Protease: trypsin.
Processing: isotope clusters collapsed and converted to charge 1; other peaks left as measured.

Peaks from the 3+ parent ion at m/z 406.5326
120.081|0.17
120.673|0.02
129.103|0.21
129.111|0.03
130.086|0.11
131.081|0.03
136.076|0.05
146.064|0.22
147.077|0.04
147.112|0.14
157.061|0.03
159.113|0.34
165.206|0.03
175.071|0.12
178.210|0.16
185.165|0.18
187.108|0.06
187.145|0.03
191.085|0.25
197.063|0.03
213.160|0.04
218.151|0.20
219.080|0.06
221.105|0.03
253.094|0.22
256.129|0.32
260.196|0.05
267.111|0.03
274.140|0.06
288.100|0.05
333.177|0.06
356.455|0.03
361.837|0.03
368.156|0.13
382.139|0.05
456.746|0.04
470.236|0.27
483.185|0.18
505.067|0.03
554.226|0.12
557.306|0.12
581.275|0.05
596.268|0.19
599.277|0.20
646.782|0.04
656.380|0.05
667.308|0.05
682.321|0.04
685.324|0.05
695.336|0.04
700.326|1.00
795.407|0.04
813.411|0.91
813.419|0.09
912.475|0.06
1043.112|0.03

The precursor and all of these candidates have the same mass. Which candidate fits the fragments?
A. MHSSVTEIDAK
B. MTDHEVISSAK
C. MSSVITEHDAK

Final answer: C, MSSVITEHDAK. b and y ions that find a matching peak: 3 for A, 2 for B and 10 for C.

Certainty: almost certain
Annotation: y1-H2O at 129.103, y1-NH3 at 130.086, int(SS-CO) at 147.077, y1 at 147.112, int(SS-H2O) at 157.061, int(SV-CO) at 159.113, int(SS) at 175.071, int(VI-CO) at 185.165, int(SV) at 187.108, a2 at 191.085, int(VI) at 213.160, y2 at 218.151, b2 at 219.080, int(HD) at 253.094, int(SSV-H2O) at 256.129, int(EH) at 267.111, int(SSV) at 274.140, b3-H2O at 288.100, y3 at 333.177, int(TEH) at 368.156, int(EHD) at 382.139, y8²⁺ at 456.746, y4 at 470.236, int(TEHD) at 483.185, y5-H2O at 581.275, y5 at 599.277, y6-H2O at 682.321, y6 at 700.326, y7-H2O at 795.407, y7 at 813.411, y8 at 912.475